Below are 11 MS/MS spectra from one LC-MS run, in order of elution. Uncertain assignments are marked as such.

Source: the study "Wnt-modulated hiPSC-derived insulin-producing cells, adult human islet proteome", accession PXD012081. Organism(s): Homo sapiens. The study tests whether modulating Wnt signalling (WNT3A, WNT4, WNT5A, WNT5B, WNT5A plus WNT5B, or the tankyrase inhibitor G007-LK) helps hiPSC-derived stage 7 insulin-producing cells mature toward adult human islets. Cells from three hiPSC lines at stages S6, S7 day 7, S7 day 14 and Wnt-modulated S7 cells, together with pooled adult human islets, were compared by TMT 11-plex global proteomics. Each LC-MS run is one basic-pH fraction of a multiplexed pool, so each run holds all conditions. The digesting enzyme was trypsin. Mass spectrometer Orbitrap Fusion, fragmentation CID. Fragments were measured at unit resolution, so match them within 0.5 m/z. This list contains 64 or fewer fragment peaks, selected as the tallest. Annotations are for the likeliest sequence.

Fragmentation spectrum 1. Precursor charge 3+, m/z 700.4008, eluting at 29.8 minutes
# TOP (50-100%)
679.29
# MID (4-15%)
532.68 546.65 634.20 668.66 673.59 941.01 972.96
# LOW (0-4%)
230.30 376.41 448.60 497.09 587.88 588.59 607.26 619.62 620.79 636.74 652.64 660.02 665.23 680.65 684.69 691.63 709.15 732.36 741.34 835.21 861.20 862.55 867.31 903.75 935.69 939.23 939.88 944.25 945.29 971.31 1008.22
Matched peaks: [(546.65, "b6(2+)"), (660.02, "y9(2+)"), (684.69, "b8(2+)"), (732.36, "y4"), (862.55, "b11(2+)"), (867.31, "y11(2+)")]
Call: [TMT6plex]-HGK[TMT6plex]NPVM[Oxidation]ELNEK[TMT6plex] [fairly high]
Precursor mass error: -0.4 ppm
Matched intensity: 9%
Protein's organism: Homo sapiens

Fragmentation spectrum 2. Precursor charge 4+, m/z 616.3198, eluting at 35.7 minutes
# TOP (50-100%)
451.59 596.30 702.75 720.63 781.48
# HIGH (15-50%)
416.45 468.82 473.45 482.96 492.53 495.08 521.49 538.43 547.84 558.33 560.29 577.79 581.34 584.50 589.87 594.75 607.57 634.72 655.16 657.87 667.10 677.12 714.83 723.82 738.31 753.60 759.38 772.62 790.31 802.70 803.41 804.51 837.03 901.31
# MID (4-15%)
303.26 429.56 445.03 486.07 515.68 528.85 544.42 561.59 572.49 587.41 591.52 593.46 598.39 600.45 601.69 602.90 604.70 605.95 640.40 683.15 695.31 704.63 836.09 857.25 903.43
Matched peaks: [(303.26, "y2"), (416.45, "y3"), (445.03, "b4(2+)"), (544.42, "y4"), (640.40, "y5-NH3"), (667.10, "b8(2+)"), (702.75, "b9(2+)"), (738.31, "b10(2+)"), (781.48, "b11(2+)"), (903.43, "b13(2+)")]
Call: [TMT6plex]-GK[TMT6plex]EDEGEEAASPM[Oxidation]LQIQR [high]
Precursor mass error: -1.0 ppm
Matched intensity: 20%
Protein's organism: Homo sapiens

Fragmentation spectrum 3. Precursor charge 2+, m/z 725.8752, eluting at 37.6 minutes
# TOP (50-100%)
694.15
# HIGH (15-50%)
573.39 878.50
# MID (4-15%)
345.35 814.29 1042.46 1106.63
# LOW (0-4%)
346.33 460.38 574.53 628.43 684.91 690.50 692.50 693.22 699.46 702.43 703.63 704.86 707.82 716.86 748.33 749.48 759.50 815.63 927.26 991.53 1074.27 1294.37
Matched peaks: [(345.35, "y3 or b1"), (460.38, "y4"), (716.86, "precursor-H2O(2+)"), (759.50, "b5-H2O"), (1106.63, "y10 or b8")]
Call: [TMT6plex]-DAM[Oxidation]ITVDDGIR [fairly high]
Precursor mass error: +1.5 ppm
Matched intensity: 14%
Protein's organism: Homo sapiens

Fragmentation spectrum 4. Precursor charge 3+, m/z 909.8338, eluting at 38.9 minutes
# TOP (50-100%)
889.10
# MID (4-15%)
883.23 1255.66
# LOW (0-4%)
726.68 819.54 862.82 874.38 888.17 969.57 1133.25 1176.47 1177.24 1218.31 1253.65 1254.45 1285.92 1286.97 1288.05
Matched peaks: [(862.82, "y13(2+)")]
Call: [TMT6plex]-M[Oxidation]SQSIIVSGESGAGK[TMT6plex]TENTK[TMT6plex] [low]

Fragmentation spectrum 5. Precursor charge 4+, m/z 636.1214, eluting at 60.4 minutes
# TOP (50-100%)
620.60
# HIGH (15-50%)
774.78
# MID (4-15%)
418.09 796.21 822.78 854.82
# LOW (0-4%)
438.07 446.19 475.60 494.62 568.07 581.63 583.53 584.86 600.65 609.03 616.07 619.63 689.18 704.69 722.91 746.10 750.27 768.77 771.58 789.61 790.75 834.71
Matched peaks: [(418.09, "y3(2+)"), (438.07, "b4(2+)"), (494.62, "b5(2+)"), (854.82, "b11(2+)")]
Call: [TMT6plex]-SK[TMT6plex]AELM[Oxidation]EISEDK[TMT6plex]TK[TMT6plex] [fairly high]
Precursor mass error: +0.9 ppm
Matched intensity: 10%
Protein's organism: Homo sapiens

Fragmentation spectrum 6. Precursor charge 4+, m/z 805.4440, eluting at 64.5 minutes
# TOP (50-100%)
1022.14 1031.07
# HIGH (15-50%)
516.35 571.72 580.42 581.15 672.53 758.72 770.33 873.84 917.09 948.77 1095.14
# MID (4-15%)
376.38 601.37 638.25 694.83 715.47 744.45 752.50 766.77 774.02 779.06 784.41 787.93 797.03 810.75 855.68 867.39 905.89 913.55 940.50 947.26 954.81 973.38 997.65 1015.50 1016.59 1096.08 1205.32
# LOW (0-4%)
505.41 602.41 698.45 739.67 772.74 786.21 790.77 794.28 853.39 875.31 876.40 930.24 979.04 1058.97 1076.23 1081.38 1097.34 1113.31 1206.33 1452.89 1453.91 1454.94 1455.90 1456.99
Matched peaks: [(376.38, "y1"), (505.41, "y2"), (580.42, "y6(2+)"), (601.37, "b4"), (602.41, "b4 13C"), (672.53, "y12(3+)"), (715.47, "y13(3+)"), (744.45, "y9(2+)"), (867.39, "b13(2+)"), (873.84, "y18(3+)"), (947.26, "b8"), (948.77, "b21(3+)"), (979.04, "y11(2+)"), (1095.14, "b17(2+)"), (1205.32, "b10"), (1206.33, "b10 13C")]
Call: [TMT6plex]-GNAEGSSDEEGK[TMT6plex]LVIDEPAK[TMT6plex]EK[TMT6plex] [high]
Precursor mass error: -0.6 ppm
Matched intensity: 23%
Protein's organism: Homo sapiens

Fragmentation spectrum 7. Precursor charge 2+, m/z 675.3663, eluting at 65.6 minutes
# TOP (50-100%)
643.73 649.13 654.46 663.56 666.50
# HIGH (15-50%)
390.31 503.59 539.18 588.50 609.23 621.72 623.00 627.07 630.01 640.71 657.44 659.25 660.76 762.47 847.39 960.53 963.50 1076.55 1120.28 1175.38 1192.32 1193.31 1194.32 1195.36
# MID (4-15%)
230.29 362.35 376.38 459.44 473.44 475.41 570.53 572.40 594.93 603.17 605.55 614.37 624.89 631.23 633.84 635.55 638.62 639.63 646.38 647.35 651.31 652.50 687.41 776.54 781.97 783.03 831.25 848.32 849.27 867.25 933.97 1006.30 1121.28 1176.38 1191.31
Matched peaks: [(362.35, "a1"), (390.31, "b1"), (475.41, "a2"), (570.53, "y5-H2O"), (588.50, "y5"), (635.55, "a3"), (663.56, "b3"), (666.50, "precursor-H2O(2+)"), (687.41, "y6"), (762.47, "b4"), (831.25, "b5-H2O"), (847.39, "y7"), (848.32, "y7 13C"), (849.27, "b5"), (960.53, "y8"), (963.50, "b6"), (1076.55, "b7")]
Call: [TMT6plex]-C[Carbamidomethyl]IC[Carbamidomethyl]VSNIVR [high]
Precursor mass error: +1.7 ppm
Matched intensity: 34%
Protein's organism: Homo sapiens

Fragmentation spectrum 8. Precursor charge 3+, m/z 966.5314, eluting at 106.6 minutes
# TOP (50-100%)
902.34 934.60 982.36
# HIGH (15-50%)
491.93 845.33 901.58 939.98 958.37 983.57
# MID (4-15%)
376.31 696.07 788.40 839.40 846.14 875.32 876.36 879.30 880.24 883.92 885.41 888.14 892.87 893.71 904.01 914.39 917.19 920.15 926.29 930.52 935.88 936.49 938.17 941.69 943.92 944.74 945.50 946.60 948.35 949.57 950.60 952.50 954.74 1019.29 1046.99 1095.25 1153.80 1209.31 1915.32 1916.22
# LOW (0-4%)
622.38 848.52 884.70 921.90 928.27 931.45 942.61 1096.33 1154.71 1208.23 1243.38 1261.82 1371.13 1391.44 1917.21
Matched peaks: [(376.31, "y1"), (491.93, "y7(2+)"), (622.38, "b9(2+)"), (696.07, "b10(2+)"), (788.40, "y5"), (845.33, "b13(2+)"), (885.41, "y6"), (902.34, "b14(2+)"), (941.69, "y15(2+)"), (949.57, "b15-H2O(2+)"), (958.37, "b15(2+)"), (982.36, "y7"), (1261.82, "b21(2+)")]
Call: [TMT6plex]-RAAC[Carbamidomethyl]QEAQVFGNQLIPPNAQVK[TMT6plex] [fairly high]
Precursor mass error: -0.8 ppm
Matched intensity: 38%
Protein's organism: Homo sapiens

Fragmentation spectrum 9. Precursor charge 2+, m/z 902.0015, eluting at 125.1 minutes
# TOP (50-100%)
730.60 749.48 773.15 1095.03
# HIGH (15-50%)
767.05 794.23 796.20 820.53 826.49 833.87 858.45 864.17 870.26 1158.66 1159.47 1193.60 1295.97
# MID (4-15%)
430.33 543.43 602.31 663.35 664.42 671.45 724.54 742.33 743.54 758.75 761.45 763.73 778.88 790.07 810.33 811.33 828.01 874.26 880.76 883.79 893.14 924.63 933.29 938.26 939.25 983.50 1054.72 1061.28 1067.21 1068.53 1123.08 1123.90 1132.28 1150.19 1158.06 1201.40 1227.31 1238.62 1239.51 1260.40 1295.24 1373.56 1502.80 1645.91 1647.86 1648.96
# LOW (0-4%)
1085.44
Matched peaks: [(430.33, "b2"), (543.43, "b3"), (602.31, "y5"), (671.45, "b4"), (724.54, "b5-H2O"), (749.48, "y6"), (820.53, "y7"), (893.14, "precursor-H2O(2+)"), (983.50, "b7"), (1054.72, "b8"), (1502.80, "y13")]
Call: [TMT6plex]-AELQAQIAFLQGER [high]
Precursor mass error: -0.3 ppm
Matched intensity: 15%
Protein's organism: Homo sapiens

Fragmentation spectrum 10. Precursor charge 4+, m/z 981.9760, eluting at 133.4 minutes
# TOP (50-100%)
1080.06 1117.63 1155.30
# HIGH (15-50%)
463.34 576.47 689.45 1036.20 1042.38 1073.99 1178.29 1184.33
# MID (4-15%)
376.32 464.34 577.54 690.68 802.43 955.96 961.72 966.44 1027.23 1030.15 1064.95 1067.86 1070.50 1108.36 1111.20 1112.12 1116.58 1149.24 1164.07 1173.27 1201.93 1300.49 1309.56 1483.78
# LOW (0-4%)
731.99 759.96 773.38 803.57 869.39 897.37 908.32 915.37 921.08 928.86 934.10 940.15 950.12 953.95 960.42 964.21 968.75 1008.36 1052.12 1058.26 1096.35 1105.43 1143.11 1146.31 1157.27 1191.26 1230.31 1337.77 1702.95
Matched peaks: [(376.32, "y1"), (463.34, "y2"), (464.34, "y2 13C"), (576.47, "y3"), (577.54, "y3 13C"), (689.45, "y4"), (759.96, "b10(2+)"), (802.43, "y5"), (803.57, "y5 13C"), (897.37, "b12(2+)"), (953.95, "b13(2+)"), (1042.38, "b6-H2O"), (1116.58, "b16(2+)"), (1117.63, "b29(3+)"), (1155.30, "b30(3+)"), (1173.27, "b17(2+)"), (1178.29, "b31-H2O(3+) or b31-NH3(3+)"), (1184.33, "b31(3+)"), (1201.93, "b18(2+)"), (1230.31, "b19(2+)"), (1337.77, "b22(2+)")]
Call: [TMT6plex]-EC[Carbamidomethyl]EHC[Carbamidomethyl]DC[Carbamidomethyl]LQGFQLTHSLGGGTGSGM[Oxidation]GTLLISK[TMT6plex] [high]
Precursor mass error: +1.8 ppm
Matched intensity: 55%
Protein's organism: Homo sapiens

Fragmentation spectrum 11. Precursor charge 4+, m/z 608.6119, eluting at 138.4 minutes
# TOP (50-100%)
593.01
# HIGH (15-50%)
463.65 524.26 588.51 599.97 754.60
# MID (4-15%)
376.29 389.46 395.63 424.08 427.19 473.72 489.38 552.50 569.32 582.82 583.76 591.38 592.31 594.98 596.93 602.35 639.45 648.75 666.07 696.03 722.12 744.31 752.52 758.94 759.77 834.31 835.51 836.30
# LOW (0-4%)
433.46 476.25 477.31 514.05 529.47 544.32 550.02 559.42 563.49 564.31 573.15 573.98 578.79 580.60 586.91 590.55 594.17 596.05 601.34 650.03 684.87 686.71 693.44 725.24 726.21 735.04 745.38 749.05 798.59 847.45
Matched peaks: [(376.29, "y1"), (544.32, "b3"), (592.31, "y6(2+)"), (648.75, "y7(2+)")]
Call: [TMT6plex]-NLSTVM[Oxidation]DEIHTVLK[TMT6plex]K[TMT6plex] [low]